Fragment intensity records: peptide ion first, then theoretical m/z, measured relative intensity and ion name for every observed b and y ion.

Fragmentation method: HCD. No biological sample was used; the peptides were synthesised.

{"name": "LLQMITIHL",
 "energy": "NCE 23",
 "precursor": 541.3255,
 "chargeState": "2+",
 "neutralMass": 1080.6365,
 "MZ": [132.10,227.18,242.15,269.16,298.69,355.23,382.24,428.24,475.78,483.29,484.78,486.27,596.38,599.36,700.41,727.42,855.48,950.55,968.56],
 "i": [0.9,50.7,5.2,17.5,3.5,37.5,8.7,59.5,6.0,44.9,18.7,13.4,29.0,9.0,2.0,72.6,100.0,1.3,10.4],
 "ion": ["y1","b2","y4 2+","y2","y5 2+","b3","y3","y7 2+","b8 2+","y4","y8 2+","b4","y5","b5","b6","y6","y7","b8","y8"]}

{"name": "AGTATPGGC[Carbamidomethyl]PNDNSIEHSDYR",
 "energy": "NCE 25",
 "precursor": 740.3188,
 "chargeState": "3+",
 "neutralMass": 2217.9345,
 "MZ": [230.11,301.15,338.18,402.20,540.24,560.75,677.30,723.82,803.83,806.34,832.34,860.85,909.38,941.39,959.90,995.42,1120.50,1446.62],
 "i": [2.4,2.2,7.8,6.5,1.0,0.4,1.2,3.1,0.6,1.1,1.6,4.5,100.0,1.2,14.4,2.4,1.3,1.1],
 "ion": ["b3","b4","y2","b5","y4","y9 2+","y5","y12 2+","y13 2+","y6","y14 2+","y15 2+","y16 2+","b19 2+","y17 2+","y18 2+","y9","y12"]}

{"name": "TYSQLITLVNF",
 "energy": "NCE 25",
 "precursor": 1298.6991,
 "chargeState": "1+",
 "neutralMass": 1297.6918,
 "MZ": [480.21,593.29,706.38,807.42,920.51,1019.58],
 "i": [16.5,100.0,85.8,81.9,86.1,91.7],
 "ion": ["b4","b5","b6","b7","b8","b9"]}

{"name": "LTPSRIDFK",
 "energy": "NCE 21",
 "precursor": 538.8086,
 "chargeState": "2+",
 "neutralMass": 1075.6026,
 "MZ": [147.11,215.14,294.18,431.74,482.27,783.44,862.48,930.50],
 "i": [6.1,26.0,92.6,100.0,8.8,95.9,54.5,6.1],
 "ion": ["y1","b2","y2","y7 2+","y8 2+","b7","y7","b8"]}

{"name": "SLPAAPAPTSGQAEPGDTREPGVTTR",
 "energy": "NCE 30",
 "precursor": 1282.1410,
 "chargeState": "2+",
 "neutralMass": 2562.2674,
 "MZ": [175.12,298.18,369.21,377.21,440.25,608.34,630.36,759.40,879.42,978.47,1016.55,1062.52,1098.04,1131.58,1149.59,1182.08,1278.63,1285.65,1547.73,1933.93],
 "i": [8.0,1.4,4.4,1.6,4.7,1.2,34.6,4.4,1.1,6.9,100.0,10.9,4.0,1.2,1.6,13.9,14.5,23.1,16.9,1.3],
 "ion": ["y1","b3","b4","y3","b5","b7","y6","y7","y17 2+","y19 2+","y9","y21 2+","y22 2+","y10","b13","y24 2+","b14","y12","b17","b20"]}